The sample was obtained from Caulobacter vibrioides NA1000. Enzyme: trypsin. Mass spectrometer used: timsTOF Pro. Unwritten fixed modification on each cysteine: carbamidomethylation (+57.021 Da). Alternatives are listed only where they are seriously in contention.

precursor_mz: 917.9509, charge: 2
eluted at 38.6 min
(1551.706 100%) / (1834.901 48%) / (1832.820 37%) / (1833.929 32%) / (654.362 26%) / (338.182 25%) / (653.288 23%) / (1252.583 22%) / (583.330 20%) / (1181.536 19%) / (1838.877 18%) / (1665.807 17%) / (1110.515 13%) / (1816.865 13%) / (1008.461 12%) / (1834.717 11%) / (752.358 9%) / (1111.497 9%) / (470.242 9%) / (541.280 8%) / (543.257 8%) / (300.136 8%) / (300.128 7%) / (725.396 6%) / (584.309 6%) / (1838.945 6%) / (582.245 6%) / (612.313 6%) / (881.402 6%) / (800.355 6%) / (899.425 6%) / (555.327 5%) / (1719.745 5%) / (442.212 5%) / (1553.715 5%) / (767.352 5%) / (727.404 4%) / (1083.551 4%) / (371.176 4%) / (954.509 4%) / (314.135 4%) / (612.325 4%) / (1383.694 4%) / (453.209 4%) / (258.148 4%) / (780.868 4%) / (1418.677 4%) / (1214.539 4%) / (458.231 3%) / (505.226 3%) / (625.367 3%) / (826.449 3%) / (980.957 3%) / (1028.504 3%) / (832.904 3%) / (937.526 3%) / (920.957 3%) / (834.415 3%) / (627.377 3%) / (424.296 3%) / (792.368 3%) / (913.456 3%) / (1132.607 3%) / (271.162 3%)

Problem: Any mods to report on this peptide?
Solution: No.

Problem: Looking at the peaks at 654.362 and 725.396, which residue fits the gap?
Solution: Measured gap 71.034 versus residue mass 71.037: a match to alanine (A).

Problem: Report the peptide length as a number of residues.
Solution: Peptide length = 17 residues.

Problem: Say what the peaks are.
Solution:
mz,ion
338.182,y2+
453.209,y3+
582.245,y4+
653.288,y5+
752.358,y6+
881.402,y7+
505.226,y8++
1110.515,y9+
1181.536,y10+
1252.583,y11+
1551.706,y14+
832.904,y15++
583.330,b6+
654.362,b7+
725.396,b8+
826.449,b9+
954.509,b10+
1083.551,b11+
767.352,y14-H2O++
1834.901,precursor+
300.136,int. PAM
371.176,int. PAMA
442.212,int. PAMAA
543.257,int. PAMAAT

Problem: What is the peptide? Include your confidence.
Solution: {"VALPAMAATQEVAEDYR": "99%"}

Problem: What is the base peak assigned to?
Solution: It is y14+ at m/z 1551.706: the last 14 residues (PAMAATQEVAEDYR), charge 1+.

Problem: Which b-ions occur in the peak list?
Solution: b6, b7, b8, b9, b10 and b11.

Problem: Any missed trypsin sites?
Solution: Zero missed sites.